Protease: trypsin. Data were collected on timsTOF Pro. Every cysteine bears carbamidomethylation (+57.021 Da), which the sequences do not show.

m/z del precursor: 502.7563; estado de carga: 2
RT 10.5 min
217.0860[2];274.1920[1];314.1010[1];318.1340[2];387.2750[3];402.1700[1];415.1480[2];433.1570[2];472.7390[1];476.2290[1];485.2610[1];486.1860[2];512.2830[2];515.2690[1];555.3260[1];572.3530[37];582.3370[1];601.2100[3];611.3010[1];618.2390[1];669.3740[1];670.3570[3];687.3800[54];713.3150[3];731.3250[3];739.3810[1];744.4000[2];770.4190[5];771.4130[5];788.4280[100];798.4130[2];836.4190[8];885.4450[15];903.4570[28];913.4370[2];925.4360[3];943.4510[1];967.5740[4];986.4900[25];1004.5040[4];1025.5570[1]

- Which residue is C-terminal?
  Arginine, written R.

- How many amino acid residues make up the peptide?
  A total of 9 residues.

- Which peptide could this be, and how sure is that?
  * TDTDANLVR 0.99

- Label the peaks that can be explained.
  217.0860 b2; 274.1920 y2; 318.1340 b3; 387.2750 y3; 415.1480 b4-H2O; 433.1570 b4; 486.1860 b5-H2O; 555.3260 y5-NH3; 572.3530 y5; 601.2100 b6-NH3; 618.2390 b6; 669.3740 y6-H2O; 670.3570 y6-NH3; 687.3800 y6; 713.3150 b7-H2O; 731.3250 b7; 770.4190 y7-H2O; 771.4130 y7-NH3; 788.4280 y7; 885.4450 y8-H2O; 903.4570 y8; 1004.5040 prec